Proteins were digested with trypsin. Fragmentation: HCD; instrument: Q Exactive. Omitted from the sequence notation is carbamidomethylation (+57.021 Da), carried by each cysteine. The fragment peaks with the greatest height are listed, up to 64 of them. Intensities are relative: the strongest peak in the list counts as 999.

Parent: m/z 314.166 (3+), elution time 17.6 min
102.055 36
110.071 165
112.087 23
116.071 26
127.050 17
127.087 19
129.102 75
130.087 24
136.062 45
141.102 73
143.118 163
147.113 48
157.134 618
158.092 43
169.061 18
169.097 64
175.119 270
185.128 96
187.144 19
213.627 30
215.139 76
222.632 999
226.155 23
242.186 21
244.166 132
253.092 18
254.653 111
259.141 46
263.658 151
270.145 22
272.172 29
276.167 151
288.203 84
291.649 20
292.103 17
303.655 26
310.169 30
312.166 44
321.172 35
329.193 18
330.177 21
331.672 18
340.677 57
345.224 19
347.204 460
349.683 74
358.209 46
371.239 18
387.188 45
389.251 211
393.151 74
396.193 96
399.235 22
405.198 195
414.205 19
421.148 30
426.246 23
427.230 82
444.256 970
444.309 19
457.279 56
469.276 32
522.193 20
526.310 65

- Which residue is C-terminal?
  R, that is, arginine.

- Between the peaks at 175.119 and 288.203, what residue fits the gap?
  A residue mass of 113.084, that of leucine or isoleucine (L/I), matches the observed gap of 113.084.

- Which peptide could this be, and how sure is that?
  LEGDHTIR
Reliability: firm

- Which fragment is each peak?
  175.12 = y1+ | 288.20 = y2+ | 389.25 = y3+ | 526.31 = y4+ | 263.66 = y4++ | 321.17 = y5++ | 349.68 = y6++ | 414.21 = y7++ | 158.09 = y1-NH3+ | 371.24 = y3-H2O+ | 254.65 = y4-H2O++ | 312.17 = y5-H2O++ | 340.68 = y6-H2O++ | 405.20 = y7-H2O++ | 215.14 = a2+ | 102.06 = imm E | 110.07 = imm H | 112.09 = imm R-NH3

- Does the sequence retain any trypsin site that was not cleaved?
  There are none.

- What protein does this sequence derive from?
  TP53-binding protein 1 (TP53BP1, Q12888, Homo sapiens), residues 1077 to 1084.

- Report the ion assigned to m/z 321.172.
  The peak at m/z 321.172 is y5++: the last 5 residues (DHTIR), charge 2+.